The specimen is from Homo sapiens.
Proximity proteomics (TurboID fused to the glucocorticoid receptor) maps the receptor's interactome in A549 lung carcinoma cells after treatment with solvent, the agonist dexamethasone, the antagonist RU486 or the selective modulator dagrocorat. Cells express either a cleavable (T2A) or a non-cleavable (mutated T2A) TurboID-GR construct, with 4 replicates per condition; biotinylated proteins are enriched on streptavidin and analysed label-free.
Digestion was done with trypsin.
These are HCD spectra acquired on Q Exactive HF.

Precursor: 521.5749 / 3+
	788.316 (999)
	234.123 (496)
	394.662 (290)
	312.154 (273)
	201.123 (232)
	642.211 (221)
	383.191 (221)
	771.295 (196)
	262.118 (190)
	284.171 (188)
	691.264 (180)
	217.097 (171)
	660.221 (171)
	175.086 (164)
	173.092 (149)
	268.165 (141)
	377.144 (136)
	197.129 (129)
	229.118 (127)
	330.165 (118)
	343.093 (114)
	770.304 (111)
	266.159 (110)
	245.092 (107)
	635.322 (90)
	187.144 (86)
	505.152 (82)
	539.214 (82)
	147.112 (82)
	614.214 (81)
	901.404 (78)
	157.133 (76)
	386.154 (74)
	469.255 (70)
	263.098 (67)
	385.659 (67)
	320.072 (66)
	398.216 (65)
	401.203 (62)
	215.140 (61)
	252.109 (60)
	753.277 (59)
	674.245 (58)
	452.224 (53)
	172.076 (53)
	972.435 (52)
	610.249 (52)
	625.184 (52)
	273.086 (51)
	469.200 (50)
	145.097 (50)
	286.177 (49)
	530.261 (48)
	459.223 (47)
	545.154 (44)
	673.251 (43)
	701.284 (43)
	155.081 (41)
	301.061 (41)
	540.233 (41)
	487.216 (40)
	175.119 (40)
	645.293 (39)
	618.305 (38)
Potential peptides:
#1 NFDLTAIPC(+119.00)ANHK, 90%
PTMs: cysteinylation on C9; Formula: C66H103N19O21S2; Precursor error: +0.7 ppm; Share of listed intensity explained: 70%; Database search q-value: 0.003; Taxon: Homo sapiens; Order taken from the database: N1-F2, L4-T5
Peak annotations:
147.112: y(1)
284.171: y(2)
398.216: y(3)
469.255: y(4)
691.264: y(5)
788.316: y(6)
394.662: y(6)^2
901.404: y(7)
972.435: y(8)
262.118: b(2)
377.144: b(3)
266.159: y(2)-H2O
452.224: y(4)-NH3
771.295: y(6)-NH3
245.092: b(2)-NH3
645.293: b(6)-NH3
234.123: a(2)
145.097: int. TA-CO
155.081: int. TA-H2O
173.092: int. TA
187.144: int. LT-CO
197.129: int. LT-H2O
201.123: int. DL-CO
215.140: int. LT
229.118: int. DL
252.109: int. NH
268.165: int. LTA-H2O
286.177: int. LTA
312.154: int. DLT-H2O
320.072: int. PC(+119.00)
330.165: int. DLT
401.203: int. DLTA
505.152: int. PC(+119.00)AN
642.211: int. PC(+119.00)ANH